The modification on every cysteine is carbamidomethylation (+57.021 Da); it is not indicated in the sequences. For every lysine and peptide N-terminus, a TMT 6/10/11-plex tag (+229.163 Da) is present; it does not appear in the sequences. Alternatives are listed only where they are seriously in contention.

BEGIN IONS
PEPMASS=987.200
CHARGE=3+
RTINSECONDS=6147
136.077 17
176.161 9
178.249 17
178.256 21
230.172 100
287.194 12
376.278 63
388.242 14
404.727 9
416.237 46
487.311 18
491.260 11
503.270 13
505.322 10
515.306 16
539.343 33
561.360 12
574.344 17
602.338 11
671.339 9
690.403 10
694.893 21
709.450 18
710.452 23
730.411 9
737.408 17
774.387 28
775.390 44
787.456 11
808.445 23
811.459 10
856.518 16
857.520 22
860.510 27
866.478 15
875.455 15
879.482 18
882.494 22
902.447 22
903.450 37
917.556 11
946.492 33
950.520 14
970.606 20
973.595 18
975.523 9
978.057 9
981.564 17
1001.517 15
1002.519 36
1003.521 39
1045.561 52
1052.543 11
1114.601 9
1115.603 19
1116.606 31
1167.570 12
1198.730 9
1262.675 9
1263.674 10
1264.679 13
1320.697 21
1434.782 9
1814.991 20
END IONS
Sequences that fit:
1. GELM(ox)QAAVPEGQGAM(ox)AAILGLENAK: fairly high
Modified residues: oxidation on M4 and oxidation on M15; Monoisotopic mass: 2958.5560 Da; Cleavages seen: 10 of 24; Organism: Desulfitobacterium hafniense; Observed mass: 2958.578 Da
Annotated peaks:
mz,ion
376.278,y1
561.360,y3
690.403,y4
860.510,y6
973.595,y7
287.194,b1
416.237,b2
875.455,b6
946.492,b7
1045.561,b8
1263.674,y23-H2O^2
811.459,b6-CH4SO
882.494,b7-CH4SO
981.564,b8-CH4SO
1264.679,b11-CH4SO
388.242,a2
230.172,intact tag

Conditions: The sample derives from Desulfitobacterium hafniense DCB-2. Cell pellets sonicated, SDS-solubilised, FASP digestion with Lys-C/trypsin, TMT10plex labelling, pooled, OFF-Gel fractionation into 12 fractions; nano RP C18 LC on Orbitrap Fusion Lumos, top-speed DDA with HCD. Conditions of this sample: strain: DCB-2; material: cells; extract: OFF-Gel peptide fraction; fraction: 01. The sample was digested using trypsin. MS instrument: Orbitrap Fusion Lumos | fragmentation: HCD.